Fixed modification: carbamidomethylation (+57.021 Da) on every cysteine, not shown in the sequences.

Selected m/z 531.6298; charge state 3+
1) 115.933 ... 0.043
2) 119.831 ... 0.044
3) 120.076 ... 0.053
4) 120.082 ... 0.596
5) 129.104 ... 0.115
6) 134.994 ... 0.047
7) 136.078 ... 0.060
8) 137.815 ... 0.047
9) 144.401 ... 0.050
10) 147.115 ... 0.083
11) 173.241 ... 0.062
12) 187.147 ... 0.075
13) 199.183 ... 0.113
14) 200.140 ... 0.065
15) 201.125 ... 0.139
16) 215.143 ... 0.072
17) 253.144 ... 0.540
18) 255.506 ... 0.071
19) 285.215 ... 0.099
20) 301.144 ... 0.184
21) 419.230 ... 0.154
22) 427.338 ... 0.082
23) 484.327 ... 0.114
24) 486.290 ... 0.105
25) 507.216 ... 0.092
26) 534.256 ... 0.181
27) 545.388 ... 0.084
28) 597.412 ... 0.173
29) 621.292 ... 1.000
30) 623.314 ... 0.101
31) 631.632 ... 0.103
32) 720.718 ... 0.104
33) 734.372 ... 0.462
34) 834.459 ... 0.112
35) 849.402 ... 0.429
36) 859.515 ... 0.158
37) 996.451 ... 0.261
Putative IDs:
  KKNILFDLSDNTGK: very strong
Modified residues: none; Formula: C70H117N19O23; Calculated monoisotopic mass: 1591.8570 Da; Precursor mass error: +6.6 ppm; Bond coverage: 9 of 13; Protein's organism: Homo sapiens; Measured neutral mass: 1591.868 Da; Order not shown by the fragments: N3-I4, N11-G13
Peak annotations:
1) 115.933 ... 0.043 unknown
2) 119.831 ... 0.044 unknown
3) 120.076 ... 0.053 unknown
4) 120.082 ... 0.596 imm. F
5) 129.104 ... 0.115 b2++
6) 134.994 ... 0.047 unknown
7) 136.078 ... 0.060 unknown
8) 137.815 ... 0.047 unknown
9) 144.401 ... 0.050 unknown
10) 147.115 ... 0.083 y1
11) 173.241 ... 0.062 unknown
12) 187.147 ... 0.075 unknown
13) 199.183 ... 0.113 unknown
14) 200.140 ... 0.065 unknown
15) 201.125 ... 0.139 internal-LS
16) 215.143 ... 0.072 unknown
17) 253.144 ... 0.540 unknown
18) 255.506 ... 0.071 unknown
19) 285.215 ... 0.099 unknown
20) 301.144 ... 0.184 unknown
21) 419.230 ... 0.154 y4
22) 427.338 ... 0.082 unknown
23) 484.327 ... 0.114 b4
24) 486.290 ... 0.105 unknown
25) 507.216 ... 0.092 unknown
26) 534.256 ... 0.181 y5
27) 545.388 ... 0.084 unknown
28) 597.412 ... 0.173 b5
29) 621.292 ... 1.000 y6
30) 623.314 ... 0.101 unknown
31) 631.632 ... 0.103 unknown
32) 720.718 ... 0.104 unknown
33) 734.372 ... 0.462 y7
34) 834.459 ... 0.112 unknown
35) 849.402 ... 0.429 y8
36) 859.515 ... 0.158 b7
37) 996.451 ... 0.261 unknown

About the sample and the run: Sample from Homo sapiens. Digestion enzyme: trypsin. Fragmentation by HCD.